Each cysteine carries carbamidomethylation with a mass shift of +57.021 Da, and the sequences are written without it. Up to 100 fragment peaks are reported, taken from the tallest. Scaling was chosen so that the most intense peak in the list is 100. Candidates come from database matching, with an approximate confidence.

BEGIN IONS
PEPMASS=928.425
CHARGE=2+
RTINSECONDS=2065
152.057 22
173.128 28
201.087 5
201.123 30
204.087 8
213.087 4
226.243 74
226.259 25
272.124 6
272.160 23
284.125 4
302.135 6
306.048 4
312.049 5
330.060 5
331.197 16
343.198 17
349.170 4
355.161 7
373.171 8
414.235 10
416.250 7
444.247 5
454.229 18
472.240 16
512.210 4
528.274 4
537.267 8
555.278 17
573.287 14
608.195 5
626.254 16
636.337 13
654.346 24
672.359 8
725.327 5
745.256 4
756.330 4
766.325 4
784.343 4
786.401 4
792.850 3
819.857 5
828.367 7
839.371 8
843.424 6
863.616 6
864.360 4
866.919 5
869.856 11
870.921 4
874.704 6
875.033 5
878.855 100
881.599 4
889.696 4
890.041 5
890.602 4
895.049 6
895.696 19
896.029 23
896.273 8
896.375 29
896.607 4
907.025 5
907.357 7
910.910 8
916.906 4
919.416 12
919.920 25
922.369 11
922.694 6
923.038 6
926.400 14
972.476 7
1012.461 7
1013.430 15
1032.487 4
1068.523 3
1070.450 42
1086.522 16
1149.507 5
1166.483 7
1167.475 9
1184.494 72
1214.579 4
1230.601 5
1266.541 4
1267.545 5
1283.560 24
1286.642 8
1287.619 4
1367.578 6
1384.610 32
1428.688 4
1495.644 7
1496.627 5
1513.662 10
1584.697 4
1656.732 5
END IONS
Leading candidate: TVAAETVNGSSNVNT[+79.9663]PSK
Confidence in the match: strong, 95%
Theoretical neutral mass: 1854.8361 Da; Cleavages seen: 14 of 17
Explained peaks: 331.197 y3 | 512.210 y4 | 626.254 y5 | 725.327 y6 | 839.371 y7 | 926.400 y8 | 1013.430 y9 | 1070.450 y10 | 1184.494 y11 | 1283.560 y12 | 1384.610 y13 | 1513.662 y14 | 1584.697 y15 | 792.850 y15(2+) | 828.367 y16(2+) | 201.123 b2 | 272.160 b3 | 343.198 b4 | 472.240 b5 | 573.287 b6 | 672.359 b7 | 786.401 b8 | 843.424 b9 | 1230.601 b13 | 414.235 y4-98 | 528.274 y5-98 | 972.476 y10-98 | 1086.522 y11-98 | 1166.483 y11-18 | 1167.475 y11-17 | 1266.541 y12-17 | 1286.642 y13-98 | 1367.578 y13-17 | 1495.644 y14-18 | 1496.627 y14-17 | 784.343 y15-17(2+) | 819.857 y16-17(2+) | 454.229 b5-18 | 555.278 b6-18 | 654.346 b7-18 | 173.128 a2 | 444.247 a5 | 919.416 prec-18(2+) | 919.920 prec-17(2+) | 201.087 internal AE | 272.124 internal AAE | 284.125 internal AET-18 | 302.135 internal AET | 373.171 internal AAET | 1267.545 y12-17 13C

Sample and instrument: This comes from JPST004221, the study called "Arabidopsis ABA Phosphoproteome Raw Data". Sample: Arabidopsis thaliana. Sample details: strain: Col-0; genotype: wild type; material: root; treatment: abscisic acid (ABA); dose: 50 µM; time: 0 min; extract: phosphopeptide enrichment (HAMMOC). Digestion: trypsin. Tandem mass spectra were obtained on Q Exactive by means of HCD fragmentation.